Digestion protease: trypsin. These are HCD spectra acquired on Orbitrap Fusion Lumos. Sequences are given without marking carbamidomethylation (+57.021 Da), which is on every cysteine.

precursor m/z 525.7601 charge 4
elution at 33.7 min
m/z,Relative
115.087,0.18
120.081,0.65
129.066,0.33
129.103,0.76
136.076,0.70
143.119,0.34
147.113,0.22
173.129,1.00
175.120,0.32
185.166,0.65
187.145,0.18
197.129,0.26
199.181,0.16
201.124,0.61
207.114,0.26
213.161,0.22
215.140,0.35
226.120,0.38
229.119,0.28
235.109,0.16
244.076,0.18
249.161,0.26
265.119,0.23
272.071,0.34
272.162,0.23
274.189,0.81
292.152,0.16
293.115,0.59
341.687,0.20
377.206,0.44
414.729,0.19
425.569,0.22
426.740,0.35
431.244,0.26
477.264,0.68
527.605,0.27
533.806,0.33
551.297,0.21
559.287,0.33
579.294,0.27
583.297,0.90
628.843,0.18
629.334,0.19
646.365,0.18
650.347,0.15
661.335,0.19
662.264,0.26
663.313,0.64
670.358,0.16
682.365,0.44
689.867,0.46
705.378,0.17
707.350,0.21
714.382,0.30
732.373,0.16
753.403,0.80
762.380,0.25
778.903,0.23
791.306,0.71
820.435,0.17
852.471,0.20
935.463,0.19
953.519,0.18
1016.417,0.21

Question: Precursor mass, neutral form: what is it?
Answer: The expression (m/z − 1.00728) × 4 evaluates to 2099.011 Da.

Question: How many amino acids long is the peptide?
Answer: The peptide is 18 residues long.

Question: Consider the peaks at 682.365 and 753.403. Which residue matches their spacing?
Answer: Measured gap 71.038 versus residue mass 71.037: a match to alanine (A).

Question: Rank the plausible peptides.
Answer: ECFKDEPQITVAVGHDVR
ID confidence: 99%

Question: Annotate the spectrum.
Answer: 583.30 -> y5, 274.19 -> y2, 753.40 -> y7, 791.31 -> b6-18, 477.26 -> y9^2, 120.08 -> F immonium, 682.37 -> y6, 377.21 -> y7^2, 426.74 -> y8^2, 272.07 -> b2-18, 533.81 -> y10^2, 175.12 -> y1, 431.24 -> y12^3, 662.26 -> b5-18, 272.16 -> internal TVA, 1016.42 -> b8-18, 852.47 -> y8, 341.69 -> y6^2, 646.37 -> y12^2, 953.52 -> y9, 292.15 -> y5^2
Further peaks fit a co-eluting peptide: IDIQEFQR [z=2] - 229.12 -> b2, 579.29 -> y4, 707.35 -> y5, 820.44 -> y6, 935.46 -> y7